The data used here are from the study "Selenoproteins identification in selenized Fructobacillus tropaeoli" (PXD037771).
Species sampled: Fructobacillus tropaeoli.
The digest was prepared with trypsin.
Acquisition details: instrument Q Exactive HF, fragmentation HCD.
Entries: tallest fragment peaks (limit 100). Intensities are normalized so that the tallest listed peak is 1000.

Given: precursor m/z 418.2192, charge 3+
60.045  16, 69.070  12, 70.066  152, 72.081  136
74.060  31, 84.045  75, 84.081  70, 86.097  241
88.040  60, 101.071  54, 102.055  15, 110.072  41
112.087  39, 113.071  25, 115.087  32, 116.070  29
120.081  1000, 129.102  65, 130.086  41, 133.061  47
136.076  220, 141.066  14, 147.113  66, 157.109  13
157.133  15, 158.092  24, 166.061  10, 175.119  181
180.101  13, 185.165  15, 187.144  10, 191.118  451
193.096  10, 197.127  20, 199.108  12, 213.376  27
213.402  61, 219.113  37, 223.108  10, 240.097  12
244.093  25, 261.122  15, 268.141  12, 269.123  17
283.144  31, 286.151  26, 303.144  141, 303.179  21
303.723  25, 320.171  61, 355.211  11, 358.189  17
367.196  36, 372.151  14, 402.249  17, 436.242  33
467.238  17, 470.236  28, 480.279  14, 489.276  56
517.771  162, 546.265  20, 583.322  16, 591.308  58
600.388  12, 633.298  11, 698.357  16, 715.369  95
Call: AFYRPESVQR, 99%
Mass error: -0.2 ppm
Backbone bonds with an ion: 8 of 9
Neutral mass: 1251.636 Da
Explained peaks: S immonium (60.045) | P immonium (70.066) | V immonium (72.081) | E-H2O immonium (84.045) | Q immonium (101.071) | E immonium (102.055) | R-NH3 immonium (112.087) | F immonium (120.081) | Y immonium (136.076) | y1-H2O+ (157.109) | y1-NH3+ (158.092) | y1+ (175.119) | a2+ (191.118) | b2+ (219.113) | y2-NH3+ (286.151) | y2+ (303.179) | internal YR (320.171) | y6++ (358.189) | y3+ (402.249) | y7++ (436.242) | internal FYR (467.238) | y4+ (489.276) | y8++ (517.771) | internal YRPE (546.265) | y9++ (591.308) | y6-NH3+ (698.357) | y6+ (715.369)
Probably co-isolated: DQQLADLDHAK/3 at m/z 418.54, with y1+ (147.113) | b2+ (244.093) | y3+ (355.211) | b3+ (372.151) | y4+ (470.236) | y5+ (583.322)